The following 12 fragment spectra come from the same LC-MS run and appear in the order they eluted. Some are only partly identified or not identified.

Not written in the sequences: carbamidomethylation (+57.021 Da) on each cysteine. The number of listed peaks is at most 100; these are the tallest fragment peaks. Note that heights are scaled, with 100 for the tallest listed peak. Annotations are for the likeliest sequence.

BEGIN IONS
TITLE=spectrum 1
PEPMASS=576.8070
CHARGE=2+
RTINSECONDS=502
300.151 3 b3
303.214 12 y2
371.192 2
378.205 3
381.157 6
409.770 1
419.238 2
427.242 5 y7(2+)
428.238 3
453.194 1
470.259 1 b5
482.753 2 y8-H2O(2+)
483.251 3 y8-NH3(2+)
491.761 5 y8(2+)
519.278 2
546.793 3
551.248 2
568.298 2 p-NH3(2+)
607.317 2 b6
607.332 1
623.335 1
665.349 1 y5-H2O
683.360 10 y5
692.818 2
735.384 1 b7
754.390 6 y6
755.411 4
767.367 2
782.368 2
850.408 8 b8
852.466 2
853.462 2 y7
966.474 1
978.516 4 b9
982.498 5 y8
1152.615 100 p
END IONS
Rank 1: AVEVAHQDKR
Match confidence: 0.99
Modified residues: none
Intensity explained: 81%
Bonds covered: 8 of 9
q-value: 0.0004
Protein's organism: Chlamydomonas reinhardtii

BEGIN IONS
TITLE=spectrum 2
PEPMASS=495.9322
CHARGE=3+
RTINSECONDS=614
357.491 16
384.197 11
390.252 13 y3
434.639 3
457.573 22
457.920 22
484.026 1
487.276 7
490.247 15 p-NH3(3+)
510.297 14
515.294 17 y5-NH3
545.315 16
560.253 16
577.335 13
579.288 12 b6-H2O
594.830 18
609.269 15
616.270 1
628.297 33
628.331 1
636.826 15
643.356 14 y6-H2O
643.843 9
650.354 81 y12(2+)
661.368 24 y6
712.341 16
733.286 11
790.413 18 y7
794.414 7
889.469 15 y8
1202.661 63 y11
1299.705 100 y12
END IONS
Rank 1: DAPNAKVEEAASKR
Match confidence: 0.90
Modified residues: none
Intensity explained: 58%
Bonds covered: 6 of 13
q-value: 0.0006

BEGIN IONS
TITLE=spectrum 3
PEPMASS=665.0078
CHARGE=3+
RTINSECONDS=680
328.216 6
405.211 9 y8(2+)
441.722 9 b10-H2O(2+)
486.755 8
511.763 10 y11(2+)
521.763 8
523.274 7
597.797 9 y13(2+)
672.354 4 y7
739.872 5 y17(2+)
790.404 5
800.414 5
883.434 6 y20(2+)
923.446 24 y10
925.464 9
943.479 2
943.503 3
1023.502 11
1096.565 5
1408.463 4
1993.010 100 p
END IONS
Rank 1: RATADAAAATAVGGHGQAGPSR
Match confidence: 0.90
Modified residues: none
Intensity explained: 70%
Bonds covered: 7 of 21
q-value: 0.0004
Protein's organism: Chlamydomonas reinhardtii

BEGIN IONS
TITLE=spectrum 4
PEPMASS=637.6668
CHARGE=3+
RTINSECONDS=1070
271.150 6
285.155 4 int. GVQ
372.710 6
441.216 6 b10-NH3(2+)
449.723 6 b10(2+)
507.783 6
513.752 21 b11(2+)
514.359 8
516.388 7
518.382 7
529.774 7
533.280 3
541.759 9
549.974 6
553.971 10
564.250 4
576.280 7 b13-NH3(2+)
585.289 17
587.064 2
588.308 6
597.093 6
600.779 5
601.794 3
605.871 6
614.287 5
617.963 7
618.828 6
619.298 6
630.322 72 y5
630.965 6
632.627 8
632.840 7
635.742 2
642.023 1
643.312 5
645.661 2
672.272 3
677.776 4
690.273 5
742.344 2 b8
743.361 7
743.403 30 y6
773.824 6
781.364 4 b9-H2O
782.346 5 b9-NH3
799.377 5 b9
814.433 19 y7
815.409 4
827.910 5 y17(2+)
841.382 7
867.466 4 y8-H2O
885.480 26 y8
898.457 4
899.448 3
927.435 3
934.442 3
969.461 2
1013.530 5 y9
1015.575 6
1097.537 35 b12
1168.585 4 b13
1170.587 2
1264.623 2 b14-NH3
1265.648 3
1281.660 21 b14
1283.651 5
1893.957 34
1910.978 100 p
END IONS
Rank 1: QKQGGGDAGVQAALPQETR
Match confidence: 0.90
Modified residues: none
Intensity explained: 58%
Bonds covered: 8 of 18
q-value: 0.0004
Protein's organism: Chlamydomonas reinhardtii

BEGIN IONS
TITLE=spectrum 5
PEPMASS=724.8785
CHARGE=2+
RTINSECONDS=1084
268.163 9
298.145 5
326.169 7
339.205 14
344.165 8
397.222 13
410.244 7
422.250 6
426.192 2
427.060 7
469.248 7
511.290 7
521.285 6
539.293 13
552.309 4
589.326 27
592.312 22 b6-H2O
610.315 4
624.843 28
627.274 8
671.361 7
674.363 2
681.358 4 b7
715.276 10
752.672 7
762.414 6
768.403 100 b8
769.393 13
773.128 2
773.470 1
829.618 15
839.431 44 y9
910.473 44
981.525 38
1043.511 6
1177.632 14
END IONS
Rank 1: RVDAAPASPGPPASR
Match confidence: 0.55
Lower-ranked matches: RVDAPAASPGPPASR (0.05)
Two adjacent residues could be the other way round.

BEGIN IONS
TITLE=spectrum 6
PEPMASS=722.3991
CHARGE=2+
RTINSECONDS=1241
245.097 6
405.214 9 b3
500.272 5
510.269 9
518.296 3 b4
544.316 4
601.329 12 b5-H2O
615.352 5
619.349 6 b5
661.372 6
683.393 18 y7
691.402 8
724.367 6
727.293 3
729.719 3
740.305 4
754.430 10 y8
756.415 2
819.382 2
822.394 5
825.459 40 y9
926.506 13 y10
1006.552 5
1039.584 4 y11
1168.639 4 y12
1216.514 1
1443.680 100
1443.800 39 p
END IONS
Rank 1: FKELTAAAPTAPAR
Match confidence: 0.90
Modified residues: none
Intensity explained: 48%
Bonds covered: 6 of 13
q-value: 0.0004
Protein's organism: Chlamydomonas reinhardtii

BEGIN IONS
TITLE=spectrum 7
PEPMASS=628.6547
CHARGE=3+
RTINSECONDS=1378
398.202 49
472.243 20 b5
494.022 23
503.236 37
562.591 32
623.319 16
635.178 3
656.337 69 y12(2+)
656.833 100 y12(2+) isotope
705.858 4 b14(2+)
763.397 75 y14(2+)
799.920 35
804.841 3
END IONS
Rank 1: SAEALTPDAPSRVDEVAR
Match confidence: 0.60

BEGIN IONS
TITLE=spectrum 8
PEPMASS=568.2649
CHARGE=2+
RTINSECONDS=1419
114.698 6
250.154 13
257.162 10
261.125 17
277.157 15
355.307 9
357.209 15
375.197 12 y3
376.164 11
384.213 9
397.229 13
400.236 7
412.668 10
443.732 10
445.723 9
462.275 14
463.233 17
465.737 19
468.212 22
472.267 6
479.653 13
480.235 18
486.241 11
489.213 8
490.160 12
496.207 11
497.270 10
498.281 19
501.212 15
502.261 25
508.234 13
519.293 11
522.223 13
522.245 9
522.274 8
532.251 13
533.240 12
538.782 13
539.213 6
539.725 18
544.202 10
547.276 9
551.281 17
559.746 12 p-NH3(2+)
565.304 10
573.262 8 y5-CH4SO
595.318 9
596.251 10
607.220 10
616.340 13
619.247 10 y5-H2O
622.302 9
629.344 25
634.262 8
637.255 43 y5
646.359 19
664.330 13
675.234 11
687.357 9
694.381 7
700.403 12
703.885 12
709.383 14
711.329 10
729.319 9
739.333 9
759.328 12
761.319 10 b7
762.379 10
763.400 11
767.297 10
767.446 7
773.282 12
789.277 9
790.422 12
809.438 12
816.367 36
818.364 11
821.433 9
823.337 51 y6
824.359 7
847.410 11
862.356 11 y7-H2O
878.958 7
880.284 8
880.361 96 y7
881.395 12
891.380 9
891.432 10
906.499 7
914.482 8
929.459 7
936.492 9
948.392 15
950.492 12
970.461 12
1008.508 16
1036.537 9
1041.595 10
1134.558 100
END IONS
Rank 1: AALGWDM(+15.99)EAR
Match confidence: 0.90
Modified residues: oxidation on M7
Intensity explained: 18%
Bonds covered: 4 of 9
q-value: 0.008
Protein's organism: Chlamydomonas reinhardtii

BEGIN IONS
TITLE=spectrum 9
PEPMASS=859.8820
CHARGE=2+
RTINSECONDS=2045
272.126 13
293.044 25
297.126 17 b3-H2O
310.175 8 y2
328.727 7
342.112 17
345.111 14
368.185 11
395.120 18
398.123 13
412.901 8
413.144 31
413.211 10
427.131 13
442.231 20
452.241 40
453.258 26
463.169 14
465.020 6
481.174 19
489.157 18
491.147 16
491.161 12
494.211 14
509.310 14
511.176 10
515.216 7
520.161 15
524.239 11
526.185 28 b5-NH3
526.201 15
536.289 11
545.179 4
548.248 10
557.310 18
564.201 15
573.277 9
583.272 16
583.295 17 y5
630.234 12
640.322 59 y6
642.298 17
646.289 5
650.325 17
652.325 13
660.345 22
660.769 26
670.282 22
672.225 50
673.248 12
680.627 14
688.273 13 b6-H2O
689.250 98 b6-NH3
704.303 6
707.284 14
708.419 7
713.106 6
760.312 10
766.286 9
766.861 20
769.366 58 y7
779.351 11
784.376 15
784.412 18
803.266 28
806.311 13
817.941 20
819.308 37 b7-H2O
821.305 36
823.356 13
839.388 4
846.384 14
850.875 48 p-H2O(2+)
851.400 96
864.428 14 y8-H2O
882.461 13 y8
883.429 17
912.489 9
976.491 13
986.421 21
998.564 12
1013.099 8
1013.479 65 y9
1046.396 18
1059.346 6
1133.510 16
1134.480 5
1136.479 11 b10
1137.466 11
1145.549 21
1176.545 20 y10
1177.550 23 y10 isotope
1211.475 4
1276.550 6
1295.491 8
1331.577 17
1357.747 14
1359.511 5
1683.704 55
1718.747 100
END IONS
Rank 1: QADNNYMLEGMAAYK
Match confidence: 0.90
Modified residues: none
Intensity explained: 27%
Bonds covered: 7 of 14
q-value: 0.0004
Protein's organism: Chlamydomonas reinhardtii

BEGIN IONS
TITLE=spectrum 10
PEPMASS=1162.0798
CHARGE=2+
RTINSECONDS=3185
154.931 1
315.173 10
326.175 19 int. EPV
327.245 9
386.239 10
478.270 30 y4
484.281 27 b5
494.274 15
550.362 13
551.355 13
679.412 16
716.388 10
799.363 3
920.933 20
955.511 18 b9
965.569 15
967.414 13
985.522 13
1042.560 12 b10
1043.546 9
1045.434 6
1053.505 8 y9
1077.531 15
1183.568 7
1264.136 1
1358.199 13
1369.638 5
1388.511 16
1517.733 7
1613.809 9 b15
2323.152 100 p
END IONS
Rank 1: AVALEPVQFSVEDDLMTPSFK
Match confidence: 0.90
Modified residues: none
Intensity explained: 48%
Bonds covered: 6 of 20
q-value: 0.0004
Protein's organism: Chlamydomonas reinhardtii

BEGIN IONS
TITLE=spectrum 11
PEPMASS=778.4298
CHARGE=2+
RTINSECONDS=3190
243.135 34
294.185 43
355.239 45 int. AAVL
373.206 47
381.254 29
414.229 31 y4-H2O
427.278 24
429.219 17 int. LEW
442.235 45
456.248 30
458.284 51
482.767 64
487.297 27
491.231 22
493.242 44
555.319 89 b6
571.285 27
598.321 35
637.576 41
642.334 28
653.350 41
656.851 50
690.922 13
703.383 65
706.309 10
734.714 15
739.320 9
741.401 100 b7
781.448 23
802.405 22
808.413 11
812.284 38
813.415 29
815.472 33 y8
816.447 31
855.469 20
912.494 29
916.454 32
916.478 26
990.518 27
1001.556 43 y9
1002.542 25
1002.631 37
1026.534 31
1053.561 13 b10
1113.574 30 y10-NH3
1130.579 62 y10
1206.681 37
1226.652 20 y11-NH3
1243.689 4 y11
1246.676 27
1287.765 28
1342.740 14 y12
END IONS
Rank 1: AAAVLEWLQAADVKA
Match confidence: 0.90
Modified residues: none
Intensity explained: 28%
Bonds covered: 6 of 14
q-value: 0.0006
Protein's organism: Chlamydomonas reinhardtii

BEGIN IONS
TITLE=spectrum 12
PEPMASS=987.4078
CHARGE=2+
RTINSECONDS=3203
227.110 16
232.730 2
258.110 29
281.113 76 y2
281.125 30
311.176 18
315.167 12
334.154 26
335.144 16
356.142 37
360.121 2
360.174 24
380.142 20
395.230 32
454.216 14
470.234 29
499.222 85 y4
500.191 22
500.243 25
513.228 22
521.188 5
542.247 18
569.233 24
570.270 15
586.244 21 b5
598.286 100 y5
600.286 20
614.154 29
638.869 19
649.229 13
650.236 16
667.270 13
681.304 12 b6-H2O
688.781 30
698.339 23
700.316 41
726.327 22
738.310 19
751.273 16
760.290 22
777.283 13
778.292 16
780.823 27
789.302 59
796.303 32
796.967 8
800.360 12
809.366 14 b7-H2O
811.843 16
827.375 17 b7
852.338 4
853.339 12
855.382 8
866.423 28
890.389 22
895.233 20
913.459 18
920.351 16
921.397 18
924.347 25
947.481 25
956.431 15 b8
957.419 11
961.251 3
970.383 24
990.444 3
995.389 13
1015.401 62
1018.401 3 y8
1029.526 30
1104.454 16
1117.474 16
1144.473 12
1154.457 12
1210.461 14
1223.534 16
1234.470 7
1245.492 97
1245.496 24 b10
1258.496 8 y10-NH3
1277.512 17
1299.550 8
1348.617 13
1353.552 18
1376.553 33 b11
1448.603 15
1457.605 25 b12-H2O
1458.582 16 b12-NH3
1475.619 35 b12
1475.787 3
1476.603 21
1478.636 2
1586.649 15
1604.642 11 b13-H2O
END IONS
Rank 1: ETPEELQECEMVFADF
Match confidence: 0.90
Modified residues: only the fixed ones
Intensity explained: 24%
Bonds covered: 7 of 15
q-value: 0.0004

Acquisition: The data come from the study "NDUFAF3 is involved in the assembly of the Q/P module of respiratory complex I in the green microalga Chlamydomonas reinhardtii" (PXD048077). organism=Chlamydomonas reinhardtii. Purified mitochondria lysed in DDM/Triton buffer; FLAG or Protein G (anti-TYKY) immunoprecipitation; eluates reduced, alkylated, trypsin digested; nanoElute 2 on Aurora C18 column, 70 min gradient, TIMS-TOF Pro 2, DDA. Sample conditions: material: purified mitochondria; extract: immunoprecipitation eluate. Digestion enzyme: trypsin. The spectra were recorded on Q Exactive.